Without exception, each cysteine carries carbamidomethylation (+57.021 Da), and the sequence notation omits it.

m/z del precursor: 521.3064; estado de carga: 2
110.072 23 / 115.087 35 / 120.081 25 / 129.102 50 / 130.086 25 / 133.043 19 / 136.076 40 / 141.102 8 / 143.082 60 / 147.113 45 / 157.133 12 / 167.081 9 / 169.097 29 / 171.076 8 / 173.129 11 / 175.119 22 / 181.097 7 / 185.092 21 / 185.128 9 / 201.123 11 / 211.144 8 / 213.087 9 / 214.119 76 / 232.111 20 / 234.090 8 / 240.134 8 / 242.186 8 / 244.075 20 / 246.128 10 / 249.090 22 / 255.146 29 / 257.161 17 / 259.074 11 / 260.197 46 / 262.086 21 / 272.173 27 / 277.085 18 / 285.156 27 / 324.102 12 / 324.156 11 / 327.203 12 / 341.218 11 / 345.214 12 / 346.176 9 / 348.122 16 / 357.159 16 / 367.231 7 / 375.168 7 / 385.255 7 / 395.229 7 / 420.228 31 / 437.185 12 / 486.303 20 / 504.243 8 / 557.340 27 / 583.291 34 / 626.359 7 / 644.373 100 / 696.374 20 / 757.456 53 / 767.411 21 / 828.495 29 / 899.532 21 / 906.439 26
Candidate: AAAALSATLPR
Estimated probability: 99%
Modified residues: none | Elemental formula: C45H80N14O14 | Monoisotopic mass: 1040.5978 Da | Mass error: +0.4 ppm | Backbone bonds with an ion: 9 of 10 | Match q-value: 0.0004 | Precursor neutral mass: 1040.598 Da
Peak identities: 115.09 -> a2, 143.08 -> b2, 175.12 -> y1, 214.12 -> b3, 255.15 -> y2-NH3, 257.16 -> a4, 272.17 -> y2, 285.16 -> b4, 327.20 -> internal AAAL, 385.26 -> y3, 486.30 -> y4, 557.34 -> y5, 626.36 -> y6-H2O, 644.37 -> y6, 757.46 -> y7, 828.50 -> y8, 899.53 -> y9

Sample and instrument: The study covers Spodoptera frugiperda and Trichoplusia ni. The enzyme used for digestion was trypsin. The peak lists were processed by MaxQuant, which moves fragments of known charge to their 1+ m/z.